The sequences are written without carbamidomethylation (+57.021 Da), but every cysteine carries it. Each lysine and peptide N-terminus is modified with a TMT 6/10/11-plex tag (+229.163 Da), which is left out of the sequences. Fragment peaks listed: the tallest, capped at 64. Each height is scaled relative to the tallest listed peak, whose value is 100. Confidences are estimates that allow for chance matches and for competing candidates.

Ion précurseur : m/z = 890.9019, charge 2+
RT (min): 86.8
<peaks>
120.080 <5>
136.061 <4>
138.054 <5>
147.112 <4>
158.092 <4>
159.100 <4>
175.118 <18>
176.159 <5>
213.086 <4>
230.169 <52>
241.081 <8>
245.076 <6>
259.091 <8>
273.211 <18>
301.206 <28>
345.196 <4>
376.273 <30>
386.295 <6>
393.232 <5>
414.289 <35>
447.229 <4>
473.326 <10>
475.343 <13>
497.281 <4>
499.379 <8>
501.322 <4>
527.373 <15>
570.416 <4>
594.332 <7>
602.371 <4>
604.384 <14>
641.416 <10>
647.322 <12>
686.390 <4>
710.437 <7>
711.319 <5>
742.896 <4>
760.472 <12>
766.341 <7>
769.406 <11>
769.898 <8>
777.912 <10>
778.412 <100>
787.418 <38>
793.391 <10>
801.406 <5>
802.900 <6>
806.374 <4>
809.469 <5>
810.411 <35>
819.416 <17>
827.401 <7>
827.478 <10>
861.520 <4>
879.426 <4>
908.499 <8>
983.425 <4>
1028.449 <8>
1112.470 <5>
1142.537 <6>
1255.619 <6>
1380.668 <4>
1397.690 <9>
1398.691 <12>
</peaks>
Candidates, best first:
* ALINS(+79.97)M(+15.99)DQNM(+15.99)FR (confidence 0.99)
Modified residues: phosphorylation on S5, oxidation on M6 and oxidation on M10 | Formula: C68[13C]4H119N19[15N]O26PS2 | Error: +0.3 ppm | Share of listed intensity explained: 30% | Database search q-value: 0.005 | Protein match: Protein kinase C theta type (PRKCQ, Q04759) | Location: 681-692 | Precursor neutral mass: 1779.789 Da | Residues whose order the peaks leave open: S5-D7, Q8-F11
Fragment matches: [(175.118, "y1"), (711.319, "y5"), (301.206, "b1"), (414.289, "b2"), (527.373, "b3"), (641.416, "b4"), (158.092, "y1-NH3"), (647.322, "y5-CH4SO"), (710.437, "b5-H3PO4"), (273.211, "a1"), (386.295, "a2"), (499.379, "a3"), (120.080, "immonium F"), (230.169, "intact tag")]

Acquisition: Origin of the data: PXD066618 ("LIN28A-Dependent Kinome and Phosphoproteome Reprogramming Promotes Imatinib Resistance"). Species: Homo sapiens. Conditions of this sample: material: cells; medium: IMDM with GlutaMAX and 10% fetal bovine serum; extract: pSer/pThr phosphopeptides (Ti4+-IMAC). The peptides come from proteins digested with trypsin. Acquisition details: instrument Q Exactive Plus, fragmentation HCD.